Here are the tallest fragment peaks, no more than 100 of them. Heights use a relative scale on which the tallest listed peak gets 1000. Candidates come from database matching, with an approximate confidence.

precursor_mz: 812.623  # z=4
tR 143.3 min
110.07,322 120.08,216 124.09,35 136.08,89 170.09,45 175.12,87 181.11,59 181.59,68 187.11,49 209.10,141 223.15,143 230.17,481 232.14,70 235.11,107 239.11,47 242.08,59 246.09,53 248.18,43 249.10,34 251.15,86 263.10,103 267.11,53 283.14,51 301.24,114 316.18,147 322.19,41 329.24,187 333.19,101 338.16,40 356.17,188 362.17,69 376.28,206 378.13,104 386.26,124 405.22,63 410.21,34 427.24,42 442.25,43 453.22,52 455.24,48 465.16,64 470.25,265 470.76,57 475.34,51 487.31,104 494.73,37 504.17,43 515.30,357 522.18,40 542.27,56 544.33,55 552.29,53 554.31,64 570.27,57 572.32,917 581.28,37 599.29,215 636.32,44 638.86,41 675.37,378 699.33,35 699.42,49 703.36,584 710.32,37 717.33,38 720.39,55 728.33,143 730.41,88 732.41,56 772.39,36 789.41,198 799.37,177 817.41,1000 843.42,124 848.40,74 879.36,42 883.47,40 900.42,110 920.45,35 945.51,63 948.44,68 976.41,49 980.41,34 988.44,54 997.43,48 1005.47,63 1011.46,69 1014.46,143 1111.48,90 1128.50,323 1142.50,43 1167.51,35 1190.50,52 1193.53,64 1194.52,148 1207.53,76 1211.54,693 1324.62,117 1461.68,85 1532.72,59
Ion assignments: H immonium at 110.07 | F immonium at 120.08 | y1 at 175.12 | int AH-CO at 181.11 | int AH at 209.10 | int HI-CO at 223.15 | whole tag at 230.17 | y2 at 232.14 | int DF-CO at 235.11 | int HT at 239.11 | int MN at 246.09 | int EH-H2O at 249.10 | int HI at 251.15 | int DF at 263.10 | int EH at 267.11 | a1 at 301.24 | int AHI at 322.19 | b1 at 329.24 | y3 at 333.19 | int FAH at 356.17 | int FDV at 362.17 | int DFD at 378.13 | b2 at 386.26 | int AHIT[Dehydrated] at 405.22 | y4-NH3 at 453.22 | int VFAH at 455.24 | int SDFD at 465.16 | y4 at 470.25 | a3 at 487.31 | b3 at 515.30 | a4 at 544.33 | b4-H2O at 554.31 | b4 at 572.32 | y5-H2O at 581.28 | y5 at 599.29 | a5 at 675.37 | b5 at 703.36 | y6-H2O at 710.32 | y6 at 728.33 | a6 at 789.41 | y7 at 799.37 | b6 at 817.41 | y8 at 900.42 | a7 at 920.45 | b7 at 948.44 | b8-NH3 at 988.44 | y9-NH3 at 997.43 | b8 at 1005.47 | y9 at 1014.46 | y10-NH3 at 1111.48 | y10 at 1128.50 | b10-NH3 at 1190.50 | y11-H2O at 1193.53 | y11-NH3 at 1194.52 | b10 at 1207.53 | y11 at 1211.54 | y12 at 1324.62 | y13 at 1461.68 | y14 at 1532.72
Sequence: [TMT6plex]-VGEGMNMGSDFDVFAHIT[Dehydrated]NNTAEEHTGR
Est. probability: 90%
Mods: a TMT 6/10/11-plex tag on the N-terminus and dehydration on T18; Chemical formula: C134[13C]4H208N39[15N]O47S2; Share of listed intensity explained: 81%; Taxon: Sus scrofa; Precursor neutral mass: 3246.463 Da

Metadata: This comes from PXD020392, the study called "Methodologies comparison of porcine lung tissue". The sample comes from Sus scrofa domesticus. Recorded for this sample: material: lung tissue; tmt mix: control and hydrogen sulfide inhalation lung samples; fraction: fraction 4. Digested with trypsin. MS2 spectra: HCD, acquired on Orbitrap Fusion Lumos.